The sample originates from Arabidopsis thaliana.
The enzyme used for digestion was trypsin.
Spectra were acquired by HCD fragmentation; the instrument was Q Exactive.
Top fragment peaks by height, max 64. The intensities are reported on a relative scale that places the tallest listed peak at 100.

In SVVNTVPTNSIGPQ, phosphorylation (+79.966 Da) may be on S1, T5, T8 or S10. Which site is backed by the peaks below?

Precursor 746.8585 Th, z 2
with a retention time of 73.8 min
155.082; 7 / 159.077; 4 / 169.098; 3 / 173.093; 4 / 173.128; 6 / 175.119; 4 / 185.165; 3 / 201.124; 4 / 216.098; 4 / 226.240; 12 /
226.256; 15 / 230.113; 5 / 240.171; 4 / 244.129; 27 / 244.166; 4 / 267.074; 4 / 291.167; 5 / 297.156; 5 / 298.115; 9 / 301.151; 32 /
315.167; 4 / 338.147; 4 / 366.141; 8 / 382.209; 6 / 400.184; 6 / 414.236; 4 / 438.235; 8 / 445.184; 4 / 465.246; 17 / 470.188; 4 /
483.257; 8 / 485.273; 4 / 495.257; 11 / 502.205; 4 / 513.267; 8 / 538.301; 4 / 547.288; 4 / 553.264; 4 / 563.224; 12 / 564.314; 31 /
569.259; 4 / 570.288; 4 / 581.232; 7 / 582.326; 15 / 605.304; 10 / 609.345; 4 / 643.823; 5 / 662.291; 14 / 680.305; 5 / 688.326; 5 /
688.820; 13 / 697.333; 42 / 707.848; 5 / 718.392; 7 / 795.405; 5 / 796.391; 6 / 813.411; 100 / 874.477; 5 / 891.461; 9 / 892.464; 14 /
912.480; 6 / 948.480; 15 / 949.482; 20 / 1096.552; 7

On the basis of b2 at 267.074 and b3 at 366.141, the site that fits is S1, not T5. Modification at S1 explains b3 at 366.141, b5 at 581.232 and y8 at 813.411; modification at T8 does not. When tested against b3 at 366.141, b6 at 680.305 and y8 at 813.411, the placement at S1 holds and the placement at S10 does not. The site turns out to be S1: S[Phospho]VVNTVPTNSIGPQ.

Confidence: confident
Fragment assignments:
internal GP	155.08
b2-H3PO4	169.10
internal TV-CO	173.13
internal TV	201.12
internal NT	216.10
y2	244.13
b2	267.07
internal VNT-H2O	297.16
y3	301.15
internal VNT	315.17
a3	338.15
b3	366.14
b4-H3PO4	382.21
internal PTNS	400.18
y4	414.24
b5-H3PO4	483.26
internal PTNSI	513.27
b5-H2O	563.22
internal PTNSIG	570.29
b5	581.23
b6-H3PO4	582.33
b6-H2O	662.29
b6	680.31
y8-H2O	795.41
y8-NH3	796.39
y8	813.41
y9	912.48